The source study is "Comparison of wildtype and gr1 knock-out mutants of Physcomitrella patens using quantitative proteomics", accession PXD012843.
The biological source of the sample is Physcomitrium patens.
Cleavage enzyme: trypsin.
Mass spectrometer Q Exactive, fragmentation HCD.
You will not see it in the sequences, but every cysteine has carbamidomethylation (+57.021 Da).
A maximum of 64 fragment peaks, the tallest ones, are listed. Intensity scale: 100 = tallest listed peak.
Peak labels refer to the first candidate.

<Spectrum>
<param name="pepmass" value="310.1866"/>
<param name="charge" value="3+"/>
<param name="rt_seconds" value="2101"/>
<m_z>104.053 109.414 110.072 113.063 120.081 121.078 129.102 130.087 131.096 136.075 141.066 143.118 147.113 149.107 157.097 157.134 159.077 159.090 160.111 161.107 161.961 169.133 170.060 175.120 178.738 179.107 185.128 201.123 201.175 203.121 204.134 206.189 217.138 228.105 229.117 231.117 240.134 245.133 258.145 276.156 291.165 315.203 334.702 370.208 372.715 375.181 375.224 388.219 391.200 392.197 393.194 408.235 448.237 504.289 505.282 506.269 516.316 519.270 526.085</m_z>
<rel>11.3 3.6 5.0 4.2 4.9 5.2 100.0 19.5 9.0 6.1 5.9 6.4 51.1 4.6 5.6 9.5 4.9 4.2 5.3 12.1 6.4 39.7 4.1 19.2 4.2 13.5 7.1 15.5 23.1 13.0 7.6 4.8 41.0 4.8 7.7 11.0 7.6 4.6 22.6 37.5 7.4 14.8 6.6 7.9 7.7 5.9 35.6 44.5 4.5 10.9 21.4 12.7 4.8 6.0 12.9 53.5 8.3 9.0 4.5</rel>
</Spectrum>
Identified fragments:
147.113	y_1
204.134	y_2
291.165	y_3
388.219	y_4
516.316	y_5
315.203	y_6++
372.715	y_7++
408.235	y_8++
185.128	b_2
129.102	y_1-H2O
130.087	y_1-NH3
370.208	y_4-H2O
157.134	a_2
Candidates:
#1 IADLKPSGK - near certain
Modified residues: none | Molecular formula: C41H73N11O13 | Mass error: -1.0 ppm | Bond coverage: 8 of 8 | Protein match: dihydroxy-acid dehydratase (LOC112288744, A0A2K1JV99) | Residues: 388-396 | Organism: Physcomitrium patens | Residues whose order the peaks leave open: none